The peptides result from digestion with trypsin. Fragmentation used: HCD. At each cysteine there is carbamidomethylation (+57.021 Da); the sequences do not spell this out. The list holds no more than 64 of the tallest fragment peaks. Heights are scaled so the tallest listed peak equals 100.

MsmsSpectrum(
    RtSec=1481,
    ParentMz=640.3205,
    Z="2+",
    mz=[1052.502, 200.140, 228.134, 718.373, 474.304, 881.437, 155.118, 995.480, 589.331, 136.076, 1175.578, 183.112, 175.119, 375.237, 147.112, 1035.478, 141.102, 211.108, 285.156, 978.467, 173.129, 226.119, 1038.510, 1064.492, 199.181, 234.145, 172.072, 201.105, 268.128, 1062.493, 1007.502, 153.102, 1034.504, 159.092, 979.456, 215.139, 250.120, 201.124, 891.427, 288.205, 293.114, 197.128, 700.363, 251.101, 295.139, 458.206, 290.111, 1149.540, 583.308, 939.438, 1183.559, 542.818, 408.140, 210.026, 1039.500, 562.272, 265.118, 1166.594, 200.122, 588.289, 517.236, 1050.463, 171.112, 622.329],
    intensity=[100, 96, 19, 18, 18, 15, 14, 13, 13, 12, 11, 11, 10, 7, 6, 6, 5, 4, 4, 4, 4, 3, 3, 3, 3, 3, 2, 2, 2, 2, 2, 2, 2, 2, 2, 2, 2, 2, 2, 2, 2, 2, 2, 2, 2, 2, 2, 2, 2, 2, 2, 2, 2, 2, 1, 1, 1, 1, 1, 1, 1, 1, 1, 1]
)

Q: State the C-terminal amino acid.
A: Arginine (R)

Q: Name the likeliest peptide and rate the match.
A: NIGNYEDVSIR
Posterior probability: 99%

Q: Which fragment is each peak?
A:
- immonium Y, 136.08
- int IG, 171.11
- int GN, 172.07
- int SI-CO, 173.13
- y1, 175.12
- int SI-H2O, 183.11
- a2, 200.14
- int SI, 201.12
- b2-NH3, 211.11
- b2, 228.13
- int YE-CO, 265.12
- b3-NH3, 268.13
- b3, 285.16
- y2, 288.21
- int YE, 293.11
- y3, 375.24
- int YED, 408.14
- y4, 474.30
- y5, 589.33
- y6-H2O, 700.36
- y6, 718.37
- y7, 881.44
- y8, 995.48
- y9-NH3, 1035.48
- y9, 1052.50

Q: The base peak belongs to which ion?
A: The peak at m/z 1052.502 is assigned to y9, which represents the last 9 residues (GNYEDVSIR), charge 1+.

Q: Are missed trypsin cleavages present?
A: Zero.

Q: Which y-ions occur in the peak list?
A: y1, y2, y3, y4, y5, y6, y7, y8 and y9.